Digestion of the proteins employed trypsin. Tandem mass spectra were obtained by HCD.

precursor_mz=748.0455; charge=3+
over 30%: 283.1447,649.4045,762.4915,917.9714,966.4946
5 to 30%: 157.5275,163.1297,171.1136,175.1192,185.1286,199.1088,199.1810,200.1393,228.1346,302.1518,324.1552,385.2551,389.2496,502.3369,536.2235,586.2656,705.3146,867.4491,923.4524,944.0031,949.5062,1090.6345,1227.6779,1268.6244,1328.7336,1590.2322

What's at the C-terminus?
Arginine (R)

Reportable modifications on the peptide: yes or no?
No reportable modification.

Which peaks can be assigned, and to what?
[(175.1192, "y1"), (389.2496, "y3"), (502.3369, "y4"), (649.4045, "y5"), (762.4915, "y6"), (1090.6345, "y9"), (1227.6779, "y10"), (1328.7336, "y11"), (867.4491, "y14++"), (917.9714, "y15++"), (966.4946, "y16++"), (283.1447, "a2"), (171.1136, "PT-CO internal"), (199.1088, "PT internal"), (705.3146, "PTFEET internal")]

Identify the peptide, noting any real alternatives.
YFPTFEETHDNVIFIITR
P(correct): 0.99
Other candidates: none

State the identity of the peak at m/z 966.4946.
The ion y16++ accounts for m/z 966.4946: the last 16 residues (PTFEETHDNVIFIITR), charge 2+.

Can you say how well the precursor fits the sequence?
By calculation the m/z is 748.0441, which means an error of +1.8 ppm.